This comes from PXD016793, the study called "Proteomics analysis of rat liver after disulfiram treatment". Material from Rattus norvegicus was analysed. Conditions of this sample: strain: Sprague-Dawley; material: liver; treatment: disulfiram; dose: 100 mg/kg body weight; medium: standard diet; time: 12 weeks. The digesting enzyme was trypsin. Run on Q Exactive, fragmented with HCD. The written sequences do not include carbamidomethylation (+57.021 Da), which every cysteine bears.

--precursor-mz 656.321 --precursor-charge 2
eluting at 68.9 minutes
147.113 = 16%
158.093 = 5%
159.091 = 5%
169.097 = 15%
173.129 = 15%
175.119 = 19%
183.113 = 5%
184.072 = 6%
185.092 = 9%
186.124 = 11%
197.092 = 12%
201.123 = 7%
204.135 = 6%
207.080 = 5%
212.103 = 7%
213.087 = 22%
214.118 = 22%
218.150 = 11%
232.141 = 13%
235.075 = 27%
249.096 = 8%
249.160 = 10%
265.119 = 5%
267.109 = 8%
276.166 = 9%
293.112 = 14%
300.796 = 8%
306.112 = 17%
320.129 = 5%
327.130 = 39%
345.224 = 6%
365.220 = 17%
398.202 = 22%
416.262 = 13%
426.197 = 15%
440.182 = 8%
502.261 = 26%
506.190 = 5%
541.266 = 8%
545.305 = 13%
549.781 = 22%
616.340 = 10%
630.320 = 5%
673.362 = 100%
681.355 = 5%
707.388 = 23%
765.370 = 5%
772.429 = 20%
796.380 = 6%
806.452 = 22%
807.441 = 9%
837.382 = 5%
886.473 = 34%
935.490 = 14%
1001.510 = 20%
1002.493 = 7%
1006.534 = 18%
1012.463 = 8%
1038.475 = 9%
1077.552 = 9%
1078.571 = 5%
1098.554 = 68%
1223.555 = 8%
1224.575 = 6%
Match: M[Oxidation]SAAEVGTFVQR
How sure: almost certain, 99%
Alternative assignments: none
Molecular formula: C55H90N16O19S; Share of listed intensity explained: 18%; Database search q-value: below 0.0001; Protein match: Enoyl Coenzyme A hydratase domain containing 2 (Predicted), isoform CRA_a (Echdc2, A6JYU2); Organism: Rattus norvegicus; Measured neutral mass: 1310.627 Da; Residues whose order the peaks leave open: M1-S2, G7-Q11
Peak annotations: 235.075: b2, 707.388: y6, 806.452: y7, 175.119: y1, 1006.534: y9, 306.112: b3, 935.490: y8, 541.266: b6-CH4SO, 506.190: b5, 158.093: y1-NH3, 207.080: a2